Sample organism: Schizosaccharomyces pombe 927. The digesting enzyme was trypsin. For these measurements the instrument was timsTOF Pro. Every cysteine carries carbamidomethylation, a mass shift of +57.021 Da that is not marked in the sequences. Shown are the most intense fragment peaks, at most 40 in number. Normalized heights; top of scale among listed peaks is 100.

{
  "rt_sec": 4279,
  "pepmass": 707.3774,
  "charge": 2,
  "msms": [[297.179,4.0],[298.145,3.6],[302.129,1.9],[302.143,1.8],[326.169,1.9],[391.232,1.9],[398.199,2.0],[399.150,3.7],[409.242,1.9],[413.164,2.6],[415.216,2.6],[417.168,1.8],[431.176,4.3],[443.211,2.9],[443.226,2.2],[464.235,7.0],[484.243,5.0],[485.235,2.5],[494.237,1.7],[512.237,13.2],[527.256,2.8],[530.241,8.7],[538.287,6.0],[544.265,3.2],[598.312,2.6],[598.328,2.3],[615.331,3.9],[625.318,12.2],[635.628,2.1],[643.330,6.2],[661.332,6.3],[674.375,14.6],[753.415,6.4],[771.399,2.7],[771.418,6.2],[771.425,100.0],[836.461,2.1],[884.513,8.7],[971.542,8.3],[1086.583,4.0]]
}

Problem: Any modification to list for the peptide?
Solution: The answer is no.

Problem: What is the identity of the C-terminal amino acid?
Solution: K = lysine.

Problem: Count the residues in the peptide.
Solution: It contains 13 residues.

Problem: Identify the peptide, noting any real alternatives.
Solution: LDVDSLPPITESK 0.99

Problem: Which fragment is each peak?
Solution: [(771.425, "y7"), (674.375, "y6"), (512.237, "b5-H2O"), (625.318, "b6-H2O"), (884.513, "y8"), (530.241, "b5"), (971.542, "y9"), (464.235, "y4"), (753.415, "y7-H2O"), (643.330, "b6"), (538.287, "int PPITE"), (1086.583, "y10"), (615.331, "a6"), (443.211, "b4"), (415.216, "a4"), (409.242, "int PPIT")]

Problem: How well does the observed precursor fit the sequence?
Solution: The deviation from the calculated m/z of 707.3772 is +0.3 ppm.

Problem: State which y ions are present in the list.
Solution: y4, y6, y7, y8, y9 and y10.